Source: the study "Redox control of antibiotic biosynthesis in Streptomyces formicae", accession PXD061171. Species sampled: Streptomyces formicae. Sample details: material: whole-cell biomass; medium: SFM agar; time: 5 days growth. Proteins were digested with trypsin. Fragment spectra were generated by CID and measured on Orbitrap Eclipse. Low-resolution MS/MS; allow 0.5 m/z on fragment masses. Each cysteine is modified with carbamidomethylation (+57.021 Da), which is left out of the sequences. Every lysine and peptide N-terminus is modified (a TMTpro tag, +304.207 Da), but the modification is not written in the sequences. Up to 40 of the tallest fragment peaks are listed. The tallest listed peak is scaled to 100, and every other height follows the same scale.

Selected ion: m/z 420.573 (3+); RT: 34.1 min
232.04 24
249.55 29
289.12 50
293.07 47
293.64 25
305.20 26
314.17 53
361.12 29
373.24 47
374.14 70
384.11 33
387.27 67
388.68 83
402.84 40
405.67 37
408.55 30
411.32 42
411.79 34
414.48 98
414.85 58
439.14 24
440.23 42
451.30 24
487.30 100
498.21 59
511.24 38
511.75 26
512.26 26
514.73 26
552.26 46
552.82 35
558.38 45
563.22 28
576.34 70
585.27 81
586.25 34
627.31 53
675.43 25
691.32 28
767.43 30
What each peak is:
| m/z | ion |
|---|---|
| 585.27 | y5 |
| 576.34 | b3 |
| 498.21 | y4 |
| 414.85 | precursor-H2O+++ |
| 293.07 | y5++ |
| 586.25 | y5 M+1 |
| 249.55 | y4++ |
| 361.12 | y3 |
| 514.73 | b7++ |
| 675.43 | b4 |
| 232.04 | y2 |
Putative IDs:
- AVTVSHEGR, probability 99%
Modifications: only the fixed ones; Chemical formula: C47[13C]7H91N15[15N]2O17; Calculated mass: 1258.6954 Da; Explained intensity: 27%; Bonds covered: 5 of 8; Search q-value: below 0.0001; Source protein: eCIS core domain-containing protein (KY5_0785, A0A291Q2Q6); Residues the ladder does not order: A1-T3, G8-R9